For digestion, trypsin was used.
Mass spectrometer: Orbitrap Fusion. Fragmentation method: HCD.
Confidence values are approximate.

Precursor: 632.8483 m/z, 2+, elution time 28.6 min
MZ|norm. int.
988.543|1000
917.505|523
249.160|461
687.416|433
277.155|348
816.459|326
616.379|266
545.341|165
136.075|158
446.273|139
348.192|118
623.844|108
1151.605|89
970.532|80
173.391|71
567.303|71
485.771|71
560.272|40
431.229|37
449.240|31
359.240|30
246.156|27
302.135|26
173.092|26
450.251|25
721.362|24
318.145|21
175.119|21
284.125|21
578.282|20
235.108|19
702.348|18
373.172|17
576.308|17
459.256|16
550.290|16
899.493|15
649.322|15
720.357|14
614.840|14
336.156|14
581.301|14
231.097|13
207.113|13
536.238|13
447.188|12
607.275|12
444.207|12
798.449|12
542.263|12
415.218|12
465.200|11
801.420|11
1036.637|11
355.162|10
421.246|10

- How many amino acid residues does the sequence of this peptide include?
  Residues: 12.

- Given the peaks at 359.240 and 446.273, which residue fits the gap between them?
  The gap comes to 87.033. The residue that fits is serine (S), residue mass 87.032.

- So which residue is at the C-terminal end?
  Arginine, i.e. R.

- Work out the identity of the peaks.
  175.119 [y1]; 246.156 [y2]; 359.240 [y3]; 446.273 [y4]; 545.341 [y5]; 616.379 [y6]; 687.416 [y7]; 816.459 [y8]; 917.505 [y9]; 459.256 [y9^2+]; 988.543 [y10]; 1151.605 [y11]; 576.308 [y11^2+]; 277.155 [b2]; 348.192 [b3]; 449.240 [b4]; 578.282 [b5]; 649.322 [b6]; 720.357 [b7]; 798.449 [y8-H2O]; 899.493 [y9-H2O]; 450.251 [y9-H2O^2+]; 970.532 [y10-H2O]; 485.771 [y10-H2O^2+]; 567.303 [y11-H2O^2+]; 431.229 [b4-H2O]; 560.272 [b5-H2O]; 702.348 [b7-H2O]; 801.420 [b8-H2O]; 249.160 [a2]; 421.246 [a4]; 550.290 [a5]; 623.844 [parent-H2O^2+]; 173.092 [internal AT]; 207.113 [internal YA-CO]; 231.097 [internal TE]; 235.108 [internal YA]; 284.125 [internal ATE-H2O]; 302.135 [internal ATE]; 318.145 [internal YAT-H2O]; 336.156 [internal YAT]; 373.172 [internal ATEA]; 465.200 [internal YATE]; 136.075 [Y immonium]

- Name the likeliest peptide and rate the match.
  LYATEAAVSIAR [secure]

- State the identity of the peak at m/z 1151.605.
  The annotation at m/z 1151.605 is y11, which stands for the last 11 residues (YATEAAVSIAR), charge 1+.

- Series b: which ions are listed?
  b2, b3, b4, b5, b6 and b7.

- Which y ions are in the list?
  y1, y2, y3, y4, y5, y6, y7, y8, y9, y10 and y11.